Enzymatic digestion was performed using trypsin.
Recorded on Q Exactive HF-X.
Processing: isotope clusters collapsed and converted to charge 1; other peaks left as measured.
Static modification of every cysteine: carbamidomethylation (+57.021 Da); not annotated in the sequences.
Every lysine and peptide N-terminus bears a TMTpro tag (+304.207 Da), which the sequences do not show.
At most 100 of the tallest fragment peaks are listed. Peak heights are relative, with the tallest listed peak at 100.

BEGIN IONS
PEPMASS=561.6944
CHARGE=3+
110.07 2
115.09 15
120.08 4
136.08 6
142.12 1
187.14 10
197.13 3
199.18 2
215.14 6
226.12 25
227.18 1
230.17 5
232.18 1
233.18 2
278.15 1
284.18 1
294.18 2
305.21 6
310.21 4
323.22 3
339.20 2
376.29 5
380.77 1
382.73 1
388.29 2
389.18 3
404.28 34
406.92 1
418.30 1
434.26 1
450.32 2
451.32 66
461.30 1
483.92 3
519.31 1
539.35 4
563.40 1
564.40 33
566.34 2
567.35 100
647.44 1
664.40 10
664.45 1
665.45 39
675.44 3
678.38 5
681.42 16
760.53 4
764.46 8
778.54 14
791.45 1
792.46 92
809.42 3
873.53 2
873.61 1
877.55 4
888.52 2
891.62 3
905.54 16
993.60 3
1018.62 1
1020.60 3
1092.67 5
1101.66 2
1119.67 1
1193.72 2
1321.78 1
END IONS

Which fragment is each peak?
451.32	y1
564.40	y2
665.45	y3
778.54	y4
891.62	y5
404.28	b1
567.35	b2
664.40	b3
792.46	b4
905.54	b5
1018.62	b6
1119.67	b7
647.44	y3-H2O
760.53	y4-H2O
380.77	y4-H2O^2
873.61	y5-H2O
888.52	b5-NH3
1101.66	b7-H2O
376.29	a1
539.35	a2
764.46	a4
877.55	a5
187.14	internal-LT-CO
197.13	internal-LT-H2O
199.18	internal-IL-CO
215.14	internal-LT
226.12	internal-PQ
227.18	internal-IL
339.20	internal-PQI
389.18	internal-YPQ
136.08	imm. Y
305.21	cleaved tag

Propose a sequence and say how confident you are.
VYPQILTIK
How sure: 0.99
Also possible: -

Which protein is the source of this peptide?
Caspase recruitment domain-containing protein 19 (CARD19, A0A9F2R317), residues 41 to 49.